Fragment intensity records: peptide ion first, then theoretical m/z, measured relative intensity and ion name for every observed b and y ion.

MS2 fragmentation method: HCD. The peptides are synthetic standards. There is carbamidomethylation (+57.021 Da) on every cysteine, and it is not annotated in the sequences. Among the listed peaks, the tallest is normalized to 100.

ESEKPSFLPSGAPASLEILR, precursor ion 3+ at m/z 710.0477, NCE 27
picco 175.119 int. 7 <y1>
picco 288.203 int. 2 <y2>
picco 401.287 int. 4 <y3>
picco 449.771 int. 69 <y8(2+)>
picco 459.732 int. 2 <b8(2+)>
picco 485.290 int. 4 <y9(2+)>
picco 508.258 int. 2 <b9(2+)>
picco 530.330 int. 5 <y4>
picco 571.272 int. 10 <b5>
picco 580.285 int. 5 <b11(2+)>
picco 605.843 int. 49 <y12(2+)>
picco 615.804 int. 4 <b12(2+)>
picco 643.414 int. 4 <y5>
picco 662.385 int. 2 <y13(2+)>
picco 730.446 int. 17 <y6>
picco 801.483 int. 12 <y7>
picco 805.373 int. 16 <b7>
picco 898.536 int. 100 <y8>
picco 918.457 int. 42 <b8>
picco 969.573 int. 5 <y9>
picco 1026.594 int. 13 <y10>
picco 1113.626 int. 12 <y11>
picco 1159.563 int. 4 <b11>
picco 1210.679 int. 16 <y12>
picco 1230.600 int. 14 <b12>

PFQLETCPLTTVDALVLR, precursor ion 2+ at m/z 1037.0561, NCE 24
picco 175.119 int. 12 <y1>
picco 245.128 int. 10 <b2>
picco 288.203 int. 15 <y2>
picco 373.187 int. 61 <b3>
picco 387.271 int. 14 <y3>
picco 486.271 int. 31 <b4>
picco 571.393 int. 16 <y5>
picco 615.314 int. 49 <b5>
picco 716.361 int. 28 <b6>
picco 785.488 int. 12 <y7>
picco 876.392 int. 38 <b7>
picco 886.536 int. 18 <y8>
picco 914.995 int. 16 <y16(2+)>
picco 987.583 int. 19 <y9>
picco 1197.720 int. 100 <y11>
picco 1357.751 int. 37 <y12>
picco 1458.798 int. 47 <y13>
picco 1587.841 int. 27 <y14>
picco 1700.925 int. 13 <y15>

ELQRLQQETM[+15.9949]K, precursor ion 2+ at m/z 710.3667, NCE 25
picco 147.113 int. 44 <y1>
picco 294.148 int. 69 <y2>
picco 395.196 int. 89 <y3>
picco 524.238 int. 31 <y4>
picco 527.294 int. 16 <b4>
picco 563.796 int. 15 <b9(2+)>
picco 589.303 int. 11 <y9(2+)>
picco 637.314 int. 30 <b10(2+)>
picco 640.378 int. 11 <b5>
picco 645.845 int. 52 <y10(2+)>
picco 652.297 int. 27 <y5>
picco 768.436 int. 69 <b6>
picco 780.356 int. 11 <y6>
picco 896.495 int. 50 <b7>
picco 1025.537 int. 100 <b8>
picco 1126.585 int. 69 <b9>
picco 1273.620 int. 42 <b10>

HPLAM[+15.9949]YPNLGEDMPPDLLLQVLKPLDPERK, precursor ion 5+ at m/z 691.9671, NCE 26
picco 147.113 int. 2 <y1>
picco 235.119 int. 3 <b2>
picco 265.158 int. 6 <y4(2+)>
picco 283.641 int. 3 <b5(2+)>
picco 303.214 int. 1 <y2>
picco 365.173 int. 2 <b6(2+)>
picco 413.699 int. 2 <b7(2+)>
picco 419.240 int. 2 <b4>
picco 427.740 int. 5 <y7(2+)>
picco 441.598 int. 1 <y11(3+)>
picco 470.721 int. 9 <b8(2+)>
picco 479.293 int. 3 <y12(3+)>
picco 491.788 int. 3 <y8(2+)>
picco 527.263 int. 18 <b9(2+)>
picco 529.309 int. 15 <y4>
picco 548.330 int. 3 <y9(2+)>
picco 555.774 int. 7 <b10(2+)>
picco 566.276 int. 8 <b5>
picco 597.864 int. 5 <y10(2+)>
picco 620.295 int. 3 <b11(2+)>
picco 625.375 int. 6 <y16(3+)>
picco 644.336 int. 1 <y5>
picco 657.726 int. 100 <y17(3+)>
picco 661.893 int. 11 <y11(2+)>
picco 677.808 int. 7 <b12(2+)>
picco 718.435 int. 12 <y12(2+)>
picco 729.339 int. 24 <b6>
picco 774.977 int. 5 <y13(2+)>
picco 831.519 int. 2 <y14(2+)>
picco 839.465 int. 2 <y22(3+)>
picco 854.473 int. 8 <y7>
picco 889.033 int. 3 <y15(2+)>
picco 909.830 int. 2 <y24(3+)>
picco 937.559 int. 17 <y16(2+)>
picco 940.435 int. 15 <b8>
picco 982.568 int. 2 <y8>
picco 986.086 int. 27 <y17(2+)>
picco 1051.606 int. 2 <y18(2+)>
picco 1053.519 int. 3 <b9>
picco 1109.119 int. 2 <y19(2+)>
picco 1202.151 int. 2 <y21(2+)>
picco 1354.610 int. 2 <b12>
picco 1485.650 int. 2 <b13>

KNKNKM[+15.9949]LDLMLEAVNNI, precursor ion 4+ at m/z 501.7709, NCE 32
picco 132.102 int. 61 <y1>
picco 246.145 int. 6 <y2>
picco 360.188 int. 7 <y3>
picco 449.249 int. 5 <b11(3+)>
picco 485.283 int. 5 <b4>
picco 494.766 int. 15 <b8(2+)>
picco 551.308 int. 65 <b9(2+)>
picco 616.828 int. 100 <b10(2+)>
picco 673.370 int. 29 <b11(2+)>
picco 737.891 int. 25 <b12(2+)>
picco 773.410 int. 35 <b13(2+)>
picco 822.944 int. 8 <b14(2+)>
picco 873.497 int. 3 <b7>
picco 1232.649 int. 3 <b10>

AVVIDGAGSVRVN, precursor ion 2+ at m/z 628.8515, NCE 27
picco 133.061 int. 5 <y1>
picco 171.113 int. 57 <b2>
picco 232.129 int. 4 <y2>
picco 270.181 int. 95 <b3>
picco 383.265 int. 13 <b4>
picco 388.230 int. 11 <y3>
picco 437.723 int. 1 <y9(2+)>
picco 487.299 int. 8 <y4>
picco 494.265 int. 10 <y10(2+)>
picco 498.292 int. 8 <b5>
picco 543.799 int. 12 <y11(2+)>
picco 555.314 int. 3 <b6>
picco 562.825 int. 1 <b12(2+)>
picco 574.331 int. 11 <y5>
picco 593.333 int. 1 <y12(2+)>
picco 626.351 int. 6 <b7>
picco 631.352 int. 55 <y6>
picco 683.372 int. 1 <b8>
picco 702.389 int. 15 <y7>
picco 759.411 int. 61 <y8>
picco 770.404 int. 1 <b9>
picco 874.438 int. 100 <y9>
picco 987.522 int. 56 <y10>
picco 1025.574 int. 4 <b11>
picco 1086.590 int. 18 <y11>
picco 1124.642 int. 2 <b12>